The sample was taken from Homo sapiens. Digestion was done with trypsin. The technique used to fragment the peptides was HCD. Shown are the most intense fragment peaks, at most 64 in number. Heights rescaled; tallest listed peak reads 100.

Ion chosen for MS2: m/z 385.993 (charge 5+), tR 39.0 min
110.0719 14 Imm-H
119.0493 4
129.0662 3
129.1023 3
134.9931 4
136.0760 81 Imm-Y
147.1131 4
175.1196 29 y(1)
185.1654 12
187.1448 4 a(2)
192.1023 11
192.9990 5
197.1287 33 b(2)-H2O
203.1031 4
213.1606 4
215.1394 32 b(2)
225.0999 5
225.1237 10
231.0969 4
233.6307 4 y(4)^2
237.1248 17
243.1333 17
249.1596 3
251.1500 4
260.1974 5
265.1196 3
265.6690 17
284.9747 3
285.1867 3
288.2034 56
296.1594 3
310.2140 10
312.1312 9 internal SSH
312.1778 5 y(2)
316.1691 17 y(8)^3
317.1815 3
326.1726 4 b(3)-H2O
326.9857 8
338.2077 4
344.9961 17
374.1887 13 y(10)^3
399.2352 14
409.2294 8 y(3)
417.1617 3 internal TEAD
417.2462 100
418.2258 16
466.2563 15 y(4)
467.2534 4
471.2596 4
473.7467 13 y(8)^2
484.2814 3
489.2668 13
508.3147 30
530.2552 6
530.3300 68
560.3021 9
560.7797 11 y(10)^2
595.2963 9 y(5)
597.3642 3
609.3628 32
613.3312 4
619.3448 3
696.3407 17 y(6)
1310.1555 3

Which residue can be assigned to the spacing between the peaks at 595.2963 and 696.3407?
The step is 101.0444; threonine (T) has residue mass 101.0477 and matches it.

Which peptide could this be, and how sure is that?
LTEADYLSSHLTEGPHR
Confidence: 99%

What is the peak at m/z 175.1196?
The peak at m/z 175.1196 is the ion y(1), which here means the last residue (R), charge 1+.

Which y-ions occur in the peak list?
y1, y2, y3, y4, y5, y6, y8 and y10.

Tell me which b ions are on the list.
b2.

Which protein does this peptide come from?
Tudor-interacting repair regulator protein (NUDT16L1, Q9BRJ7), residues 91 to 107.